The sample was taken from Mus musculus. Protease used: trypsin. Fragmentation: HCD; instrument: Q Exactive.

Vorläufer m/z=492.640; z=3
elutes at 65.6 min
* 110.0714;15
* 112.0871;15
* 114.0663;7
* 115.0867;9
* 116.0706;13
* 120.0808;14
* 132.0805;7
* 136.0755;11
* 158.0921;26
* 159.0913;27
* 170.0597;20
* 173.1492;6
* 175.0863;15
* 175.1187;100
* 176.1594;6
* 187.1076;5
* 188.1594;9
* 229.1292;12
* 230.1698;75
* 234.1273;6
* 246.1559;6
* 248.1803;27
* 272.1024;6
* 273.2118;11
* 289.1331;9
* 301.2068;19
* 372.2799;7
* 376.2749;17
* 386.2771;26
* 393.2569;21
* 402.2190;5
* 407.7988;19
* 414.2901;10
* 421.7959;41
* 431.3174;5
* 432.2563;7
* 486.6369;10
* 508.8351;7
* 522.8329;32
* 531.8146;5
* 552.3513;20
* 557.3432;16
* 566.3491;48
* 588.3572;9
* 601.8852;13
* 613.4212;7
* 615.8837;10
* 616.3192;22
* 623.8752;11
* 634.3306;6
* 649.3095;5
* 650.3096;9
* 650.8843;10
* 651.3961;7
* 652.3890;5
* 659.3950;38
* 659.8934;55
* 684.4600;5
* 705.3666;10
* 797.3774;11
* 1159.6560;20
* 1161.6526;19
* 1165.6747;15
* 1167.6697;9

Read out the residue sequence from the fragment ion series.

Since the precursor at m/z 492.640 has charge 3+, its neutral mass is 1474.898 Da.

y-ion series, C-terminus onward, starting at 19.018 (water plus a proton):
y1 175.1187: +156.1009 = R
y2 246.1559: +71.0372 = A
y4 432.2563: +186.1004 = possibly S + V (order not shown)
y ion 634.3306: +202.0743 = possibly A + M, or D + S (order not shown)
y ion 705.3666: +71.0360 = A
What is left from the last y ion to MH+: 770.54 = a stretch that the mass alone does not identify

Stepping through the b ions from the N-terminus, beginning from a proton (1.007):
b1 301.2068: +300.1995 = A with the terminal +229.16
b2 414.2901: +113.0833 = L/I

Across the two ladders, b 414.2901 to the complement of y 705.3666: 357.26 = K(+229.16)

The steps fix [+229.1629]-ALK[+229.1629]A{202.0743}{186.1004}AR, where a mass stands for residues that they leave open. L stands for leucine or isoleucine, which have the same mass.

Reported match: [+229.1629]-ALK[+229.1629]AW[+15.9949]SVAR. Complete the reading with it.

202.0743 Da is W[+15.9949], whose residues add up to 202.074.
186.1004 Da is SV, whose residues add up to 186.100.
Peptide mass: 1474.903 Da (calculated).

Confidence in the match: 90%
Annotated peaks:
175.1187: y(1)
246.1559: y(2)
432.2563: y(4)
634.3306: y(5)
705.3666: y(6)
531.8146: y(7)^2+
588.3572: y(8)^2+
301.2068: b(1)
414.2901: b(2)
386.2771: b(3)^2+
421.7959: b(4)^2+
522.8329: b(5)^2+
566.3491: b(6)^2+
615.8837: b(7)^2+
651.3961: b(8)^2+
158.0921: y(1)-17
229.1292: y(2)-17
616.3192: y(5)-18
557.3432: b(6)-18^2+
273.2118: a(1)
486.6369: precursor-18^3+
187.1076: int(SV)
112.0871: imm(R-17)
159.0913: imm(W)
230.1698: cleaved tag